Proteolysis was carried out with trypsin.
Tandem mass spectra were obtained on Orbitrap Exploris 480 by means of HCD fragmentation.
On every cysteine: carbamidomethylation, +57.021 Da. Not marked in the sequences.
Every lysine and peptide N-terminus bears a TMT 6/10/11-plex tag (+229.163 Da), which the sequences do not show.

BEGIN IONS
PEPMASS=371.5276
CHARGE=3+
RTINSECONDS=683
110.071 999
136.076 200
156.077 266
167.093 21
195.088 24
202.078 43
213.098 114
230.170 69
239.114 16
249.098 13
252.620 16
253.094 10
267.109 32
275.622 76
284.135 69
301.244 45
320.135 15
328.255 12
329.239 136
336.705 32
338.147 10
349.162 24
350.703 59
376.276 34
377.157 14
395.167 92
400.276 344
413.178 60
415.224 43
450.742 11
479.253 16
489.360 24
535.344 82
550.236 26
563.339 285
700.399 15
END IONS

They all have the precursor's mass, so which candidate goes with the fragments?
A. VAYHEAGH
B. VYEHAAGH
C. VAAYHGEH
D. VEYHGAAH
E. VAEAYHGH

It is A, VAYHEAGH. For the b and y ions, the match counts are 14 for A, 7 for B, 4 for C, 3 for D and 6 for E.

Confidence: 0.99
Marked peaks:
110.071: imm H
136.076: imm Y
156.077: y1
195.088: y2-H2O
213.098: y2
230.170: whole tag
239.114: internal-HE-CO
249.098: internal-HE-H2O
267.109: internal-HE
275.622: y5++
284.135: y3
301.244: a1
320.135: internal-HEA-H2O
329.239: b1
338.147: internal-HEA
350.703: b4++
395.167: y4-H2O
400.276: b2
413.178: y4
415.224: b5++
450.742: b6++
479.253: b7++
535.344: a3
550.236: y5
563.339: b3
700.399: b4